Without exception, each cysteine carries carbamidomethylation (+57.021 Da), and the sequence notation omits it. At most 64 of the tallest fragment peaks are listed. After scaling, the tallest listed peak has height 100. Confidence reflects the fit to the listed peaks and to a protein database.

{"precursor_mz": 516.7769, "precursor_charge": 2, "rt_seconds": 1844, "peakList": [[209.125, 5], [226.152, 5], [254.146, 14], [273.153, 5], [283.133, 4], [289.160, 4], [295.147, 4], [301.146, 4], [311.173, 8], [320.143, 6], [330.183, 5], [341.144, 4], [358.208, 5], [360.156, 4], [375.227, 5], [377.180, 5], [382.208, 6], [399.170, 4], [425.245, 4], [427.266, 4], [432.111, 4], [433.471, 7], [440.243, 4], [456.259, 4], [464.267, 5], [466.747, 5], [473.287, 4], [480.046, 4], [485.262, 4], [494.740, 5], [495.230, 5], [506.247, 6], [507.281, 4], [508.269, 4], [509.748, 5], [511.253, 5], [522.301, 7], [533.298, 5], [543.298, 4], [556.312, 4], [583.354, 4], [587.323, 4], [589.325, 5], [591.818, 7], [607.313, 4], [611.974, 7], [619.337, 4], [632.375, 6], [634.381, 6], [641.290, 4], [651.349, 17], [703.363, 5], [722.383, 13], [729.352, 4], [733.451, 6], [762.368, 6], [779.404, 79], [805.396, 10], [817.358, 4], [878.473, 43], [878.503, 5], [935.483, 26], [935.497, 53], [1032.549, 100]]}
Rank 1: PGVGAEFTVR [99%]
Modified residues: none
Matched intensity: 59%
Cleavages seen: 6 of 9
Source protein: histidine kinase (CCNA_03436, A0A0H3CBK8)
Protein positions: 742-751
Organism: Caulobacter vibrioides
Specificity: one end was not made by the enzyme
Order not fixed by the main ion series: F7-R10
What each peak is: 1032.549 (p), 779.404 (y7), 935.497 (y9), 878.473 (y8), 651.349 (y5), 254.146 (b3), 722.383 (y6), 311.173 (b4), 522.301 (y4), 382.208 (b5), 762.368 (y7-NH3), 358.208 (y3-NH3), 511.253 (b6), 226.152 (a3), 508.269 (p-NH3(2+))

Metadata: The sample analysed here came from Caulobacter vibrioides NA1000. Sample details: strain: NA1000; material: whole cells. The sample was digested using trypsin. Run on timsTOF Pro.